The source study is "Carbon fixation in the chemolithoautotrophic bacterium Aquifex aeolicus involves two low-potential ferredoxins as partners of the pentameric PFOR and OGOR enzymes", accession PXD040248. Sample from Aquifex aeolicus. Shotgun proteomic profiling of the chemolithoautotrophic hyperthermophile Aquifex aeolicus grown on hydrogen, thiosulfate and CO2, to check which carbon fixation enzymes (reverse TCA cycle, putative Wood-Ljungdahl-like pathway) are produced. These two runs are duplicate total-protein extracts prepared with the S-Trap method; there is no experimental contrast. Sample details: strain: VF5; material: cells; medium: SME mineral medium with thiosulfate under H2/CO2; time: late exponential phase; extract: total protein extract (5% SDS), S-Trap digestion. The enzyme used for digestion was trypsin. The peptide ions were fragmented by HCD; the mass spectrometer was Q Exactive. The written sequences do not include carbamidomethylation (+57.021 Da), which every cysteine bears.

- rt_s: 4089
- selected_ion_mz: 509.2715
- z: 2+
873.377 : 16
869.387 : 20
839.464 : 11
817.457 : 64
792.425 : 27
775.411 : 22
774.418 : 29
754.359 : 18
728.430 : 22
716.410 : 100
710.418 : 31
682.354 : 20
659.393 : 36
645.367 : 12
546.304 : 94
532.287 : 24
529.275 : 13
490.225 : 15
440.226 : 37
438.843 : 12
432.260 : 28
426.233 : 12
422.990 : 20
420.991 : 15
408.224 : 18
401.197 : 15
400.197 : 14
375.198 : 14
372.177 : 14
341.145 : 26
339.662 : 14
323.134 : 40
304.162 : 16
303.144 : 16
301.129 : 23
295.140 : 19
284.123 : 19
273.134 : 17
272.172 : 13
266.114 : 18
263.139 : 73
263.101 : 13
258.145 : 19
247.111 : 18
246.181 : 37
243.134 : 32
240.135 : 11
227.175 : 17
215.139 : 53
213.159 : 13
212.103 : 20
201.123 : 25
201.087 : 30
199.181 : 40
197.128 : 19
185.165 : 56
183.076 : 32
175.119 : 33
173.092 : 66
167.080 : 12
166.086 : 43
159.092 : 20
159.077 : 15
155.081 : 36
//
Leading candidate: EATGINWVK [99%]
Explained intensity: 35% | From protein: Thiazole synthase (thiG, O67926) | Species: Aquifex aeolicus | Order not fixed by the main ion series: E1-A2, V8-K9
Fragment matches:
159.092: Imm-W
173.092: a_2
183.076: b_2-H2O
201.087: b_2
246.181: y_2
284.123: b_3-H2O
341.145: b_4-H2O
400.197: int NWV
432.260: y_3
529.275: y_4-NH3
546.304: y_4
659.393: y_5
716.410: y_6
754.359: b_7-H2O
817.457: y_7